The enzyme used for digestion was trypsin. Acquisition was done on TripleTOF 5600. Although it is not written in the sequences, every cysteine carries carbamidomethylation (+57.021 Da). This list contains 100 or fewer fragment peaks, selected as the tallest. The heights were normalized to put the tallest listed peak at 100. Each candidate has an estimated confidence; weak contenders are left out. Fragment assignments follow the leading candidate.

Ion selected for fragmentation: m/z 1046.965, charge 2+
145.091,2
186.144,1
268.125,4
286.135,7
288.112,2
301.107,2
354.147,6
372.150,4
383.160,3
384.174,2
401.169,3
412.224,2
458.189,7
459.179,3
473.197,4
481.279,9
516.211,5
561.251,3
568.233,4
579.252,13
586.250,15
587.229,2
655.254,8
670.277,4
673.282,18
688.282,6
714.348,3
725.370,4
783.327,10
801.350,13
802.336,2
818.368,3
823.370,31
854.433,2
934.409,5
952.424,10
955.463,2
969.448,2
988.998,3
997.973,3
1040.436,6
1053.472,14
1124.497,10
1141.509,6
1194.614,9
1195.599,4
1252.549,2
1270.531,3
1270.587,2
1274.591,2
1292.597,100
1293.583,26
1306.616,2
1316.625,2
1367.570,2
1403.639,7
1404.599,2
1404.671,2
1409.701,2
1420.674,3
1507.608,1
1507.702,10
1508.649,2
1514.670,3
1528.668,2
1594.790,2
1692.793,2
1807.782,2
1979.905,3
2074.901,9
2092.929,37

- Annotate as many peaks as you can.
  579.252 y5, 823.370 y7 +PF, 952.424 y8 +E, 1053.472 y9 +T, 1124.497 y10 +A, 1292.597 y12 +PA, 1420.674 y13 +Q, 1507.702 y14 +S, 818.368 y15 2+ +Q, 1692.793 y16 +G, 1807.782 y17 +D, 1979.905 y19 +TA, 286.135 b3 +[+42.0106]-ATA, 401.169 b4 +D, 458.189 b5 +G, 586.250 b6 +Q, 673.282 b7 +S, 801.350 b8 +Q, 1141.509 b12, 1270.531 b13 +E, 1514.670 b15 +PF, 481.279 y5-H3PO4, 561.251 y5-H2O, 854.433 y8-H3PO4, 934.409 y8-H2O, 1194.614 y12-H3PO4, 1274.591 y12-H2O, 1403.639 y13-NH3, 1409.701 y14-H3PO4, 1594.790 y16-H3PO4, 268.125 b3-H2O, 383.160 b4-H2O, 568.233 b6-H2O, 783.327 b8-H2O, 1252.549 b13-H2O, 997.973 parent-H3PO4 2+, 2092.929 parent, 372.150 int. ADGQ

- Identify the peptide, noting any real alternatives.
  [+42.0106]-ATADGQSQPAATEPFPS[+79.9663]PAK
Certainty: 99%

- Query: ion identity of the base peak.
  The identity of the m/z 1292.597 peak is y12: the last 12 residues (PAATEPFPSPAK), charge 1+.

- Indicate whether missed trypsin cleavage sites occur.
  No.

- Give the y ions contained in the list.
  y5, y7, y8, y9, y10, y12, y13, y14, y15, y16, y17 and y19.